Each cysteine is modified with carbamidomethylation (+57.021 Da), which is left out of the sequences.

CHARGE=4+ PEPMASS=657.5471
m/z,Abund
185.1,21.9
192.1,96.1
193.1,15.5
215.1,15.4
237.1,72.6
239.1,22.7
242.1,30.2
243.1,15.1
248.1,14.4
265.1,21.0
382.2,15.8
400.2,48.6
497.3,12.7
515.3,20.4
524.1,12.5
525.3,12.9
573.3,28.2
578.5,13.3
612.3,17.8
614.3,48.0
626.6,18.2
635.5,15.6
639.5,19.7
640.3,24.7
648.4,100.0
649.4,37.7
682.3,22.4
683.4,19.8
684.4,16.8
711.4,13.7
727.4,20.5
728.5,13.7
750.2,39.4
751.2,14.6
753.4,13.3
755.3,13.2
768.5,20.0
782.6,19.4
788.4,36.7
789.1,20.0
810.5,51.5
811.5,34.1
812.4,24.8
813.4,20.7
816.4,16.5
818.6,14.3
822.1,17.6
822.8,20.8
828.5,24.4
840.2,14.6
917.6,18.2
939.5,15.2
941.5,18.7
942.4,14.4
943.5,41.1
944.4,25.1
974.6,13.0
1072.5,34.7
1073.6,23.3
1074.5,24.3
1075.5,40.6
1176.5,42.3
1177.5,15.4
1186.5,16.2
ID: YTDGDQNHQSGSEK(+8)EDTIVDGTSK(+8) (near certain)
Modifications: a heavy SILAC label on K14 and a heavy SILAC label on K24 | Molecular formula: C93[13C]12H163N27[15N]4O47 | Calculated monoisotopic mass: 2626.1602 Da | Explained intensity: 34% | Taxon: Homo sapiens | Measured neutral mass: 2626.159 Da | Residues the ladder does not order: Y1-T2, G4-Q6, H8-K14, G21-T22, S23-K24
Fragment annotation:
237.1 a2
242.1 y2
265.1 b2
382.2 y4-H2O
400.2 y4
497.3 y5-H2O
515.3 y5
612.3 y17 3+
614.3 y6
727.4 y7
750.2 y21 3+
788.4 y22 3+
828.5 y8
917.6 y17 2+
943.5 y9
944.4 y9 M+1
974.6 y18 2+
1072.5 y10
1073.6 y10 M+1

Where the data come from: The sample material stems from Homo sapiens. Recorded on Orbitrap Fusion. Fragments were measured at unit resolution, so match them within 0.5 m/z.